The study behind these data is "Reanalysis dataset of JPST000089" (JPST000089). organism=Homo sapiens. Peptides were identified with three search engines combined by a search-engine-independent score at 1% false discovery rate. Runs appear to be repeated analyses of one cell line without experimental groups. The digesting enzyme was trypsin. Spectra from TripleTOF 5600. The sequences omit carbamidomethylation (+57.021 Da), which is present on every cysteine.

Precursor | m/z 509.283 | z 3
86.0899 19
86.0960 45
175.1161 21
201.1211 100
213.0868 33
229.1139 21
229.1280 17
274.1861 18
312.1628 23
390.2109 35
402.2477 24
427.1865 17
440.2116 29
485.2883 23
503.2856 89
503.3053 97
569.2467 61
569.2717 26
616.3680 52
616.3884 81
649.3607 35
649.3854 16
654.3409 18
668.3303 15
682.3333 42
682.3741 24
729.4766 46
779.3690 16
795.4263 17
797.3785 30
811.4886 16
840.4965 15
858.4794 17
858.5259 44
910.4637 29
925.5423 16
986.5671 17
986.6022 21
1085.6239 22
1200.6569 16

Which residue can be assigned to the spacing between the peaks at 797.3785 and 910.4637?
The interval measures 113.0852 and matches leucine or isoleucine (L/I), residue mass 113.0841.

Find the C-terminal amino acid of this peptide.
Residue: arginine (R).

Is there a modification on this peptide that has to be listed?
Negative.

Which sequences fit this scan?
DLPDVQELITQVR, very strong

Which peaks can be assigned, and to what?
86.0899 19 ?
86.0960 45 L/I immonium
175.1161 21 y1
201.1211 100 a2
213.0868 33 int. PD
229.1139 21 b2
229.1280 17 ?
274.1861 18 y2
312.1628 23 ?
390.2109 35 ?
402.2477 24 y3
427.1865 17 ?
440.2116 29 int. PDVQ
485.2883 23 y4-H2O
503.2856 89 y4
503.3053 97 ?
569.2467 61 ?
569.2717 26 ?
616.3680 52 y5
616.3884 81 ?
649.3607 35 y11^2
649.3854 16 ?
654.3409 18 ?
668.3303 15 b6
682.3333 42 ?
682.3741 24 ?
729.4766 46 ?
779.3690 16 b7-H2O
795.4263 17 ?
797.3785 30 b7
811.4886 16 ?
840.4965 15 y7-H2O
858.4794 17 ?
858.5259 44 ?
910.4637 29 b8
925.5423 16 ?
986.5671 17 y8
986.6022 21 ?
1085.6239 22 y9
1200.6569 16 y10

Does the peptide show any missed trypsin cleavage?
Zero missed sites.

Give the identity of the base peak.
The ion a2 accounts for m/z 201.1211: the first 2 residues (DL), charge 1+, minus CO.